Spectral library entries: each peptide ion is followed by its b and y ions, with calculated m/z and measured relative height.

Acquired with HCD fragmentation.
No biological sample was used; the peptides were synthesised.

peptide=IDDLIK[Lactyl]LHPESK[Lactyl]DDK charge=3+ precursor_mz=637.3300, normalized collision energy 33
147.113 | 19 y_1; 229.118 | 37 b_2; 262.140 | 24 y_2; 344.145 | 58 b_3
377.167 | 5 y_3; 445.709 | 3 y_7²⁺; 457.229 | 11 b_4; 514.238 | 10 y_8²⁺
570.313 | 2 b_5; 577.283 | 5 y_4; 664.315 | 13 y_5; 670.838 | 27 y_10²⁺
727.380 | 24 y_11²⁺; 770.429 | 5 b_6; 783.922 | 12 y_12²⁺; 793.357 | 7 y_6
841.436 | 21 y_13²⁺; 890.410 | 100 y_7; 898.949 | 30 y_14²⁺; 1027.469 | 38 y_8
1140.553 | 23 y_9; 1340.669 | 15 y_10; 1453.753 | 2 y_11

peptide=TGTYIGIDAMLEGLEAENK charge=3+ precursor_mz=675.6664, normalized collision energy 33
131.081 | 4 y_2²⁺; 147.113 | 15 y_1; 159.076 | 12 b_2; 260.124 | 17 b_3
261.156 | 51 y_2; 390.198 | 18 y_3; 423.187 | 11 b_4; 445.217 | 3 y_8²⁺
461.235 | 52 y_4; 536.271 | 15 b_5; 590.278 | 45 y_5; 593.293 | 9 b_6
703.362 | 16 y_6; 706.377 | 5 b_7; 760.384 | 100 y_7; 821.404 | 17 b_8
889.426 | 72 y_8; 892.441 | 26 b_9; 1002.510 | 32 y_9; 1023.482 | 11 b_10
1133.551 | 7 y_10; 1204.588 | 3 y_11; 1319.615 | 6 y_12

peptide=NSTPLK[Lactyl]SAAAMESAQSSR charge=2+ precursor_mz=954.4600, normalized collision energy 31
175.119 | 19 y_1; 202.082 | 55 b_2; 262.151 | 2 y_2; 303.130 | 12 b_3
349.183 | 18 y_3; 400.183 | 1 b_4; 477.242 | 17 y_4; 513.267 | 3 b_5
548.279 | 3 y_5; 635.311 | 34 y_6; 637.308 | 1 b_12²⁺; 698.330 | 13 y_13²⁺
713.383 | 9 b_6; 716.343 | 11 b_14²⁺; 764.353 | 23 y_7; 803.399 | 28 y_15²⁺
823.888 | 9 b_16²⁺; 853.923 | 8 y_16²⁺; 895.394 | 41 y_8; 942.489 | 8 b_9
966.431 | 37 y_9; 1013.526 | 2 b_10; 1037.468 | 49 y_10; 1108.505 | 40 y_11
1144.567 | 4 b_11; 1195.537 | 100 y_12; 1395.653 | 20 y_13; 1605.790 | 27 y_15
1646.769 | 1 b_16; 1706.838 | 1 y_16

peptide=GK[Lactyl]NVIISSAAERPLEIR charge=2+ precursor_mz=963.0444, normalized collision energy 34
175.119 | 92 y_1; 258.145 | 49 b_2; 288.203 | 100 y_2; 372.188 | 59 b_3
471.256 | 44 b_4; 584.340 | 15 b_5; 627.382 | 27 y_5; 834.476 | 7 y_15²⁺
1298.706 | 9 b_12; 1341.749 | 8 y_12; 1637.886 | 39 b_15; 1750.970 | 11 b_16